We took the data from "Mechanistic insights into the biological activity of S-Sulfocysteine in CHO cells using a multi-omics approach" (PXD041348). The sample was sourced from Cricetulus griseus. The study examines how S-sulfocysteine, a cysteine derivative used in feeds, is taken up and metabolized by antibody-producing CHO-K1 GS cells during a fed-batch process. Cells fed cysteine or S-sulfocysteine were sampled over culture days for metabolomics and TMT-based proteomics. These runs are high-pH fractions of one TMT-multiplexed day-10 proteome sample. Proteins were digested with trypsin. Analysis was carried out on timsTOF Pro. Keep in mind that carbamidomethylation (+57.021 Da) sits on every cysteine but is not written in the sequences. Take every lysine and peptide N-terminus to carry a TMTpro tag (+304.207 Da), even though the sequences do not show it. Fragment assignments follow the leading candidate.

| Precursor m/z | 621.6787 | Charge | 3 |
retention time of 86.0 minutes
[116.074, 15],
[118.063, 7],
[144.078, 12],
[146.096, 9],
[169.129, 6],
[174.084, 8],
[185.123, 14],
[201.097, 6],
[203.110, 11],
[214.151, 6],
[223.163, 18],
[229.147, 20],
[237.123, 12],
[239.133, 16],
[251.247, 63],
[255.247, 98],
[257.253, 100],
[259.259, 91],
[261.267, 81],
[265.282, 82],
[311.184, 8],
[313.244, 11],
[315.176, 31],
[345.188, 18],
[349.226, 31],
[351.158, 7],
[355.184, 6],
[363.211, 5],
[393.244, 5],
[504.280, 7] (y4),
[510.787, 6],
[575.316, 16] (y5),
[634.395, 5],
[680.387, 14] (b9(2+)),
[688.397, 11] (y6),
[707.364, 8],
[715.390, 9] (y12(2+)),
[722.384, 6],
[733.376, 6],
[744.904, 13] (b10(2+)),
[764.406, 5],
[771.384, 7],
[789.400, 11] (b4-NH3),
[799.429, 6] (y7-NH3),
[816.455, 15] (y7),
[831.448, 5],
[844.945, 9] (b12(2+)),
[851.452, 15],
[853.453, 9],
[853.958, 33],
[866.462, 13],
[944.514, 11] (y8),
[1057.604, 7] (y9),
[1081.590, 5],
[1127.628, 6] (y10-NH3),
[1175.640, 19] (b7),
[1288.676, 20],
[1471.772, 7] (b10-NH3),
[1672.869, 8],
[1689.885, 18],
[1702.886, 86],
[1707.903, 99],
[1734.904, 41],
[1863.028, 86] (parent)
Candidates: {"ERESLQQLAEVTR": "90%"}
Modifications: only the fixed ones
Backbone bonds with an ion: 9 of 12
Stretches of unproven order: R2-S4, V11-T12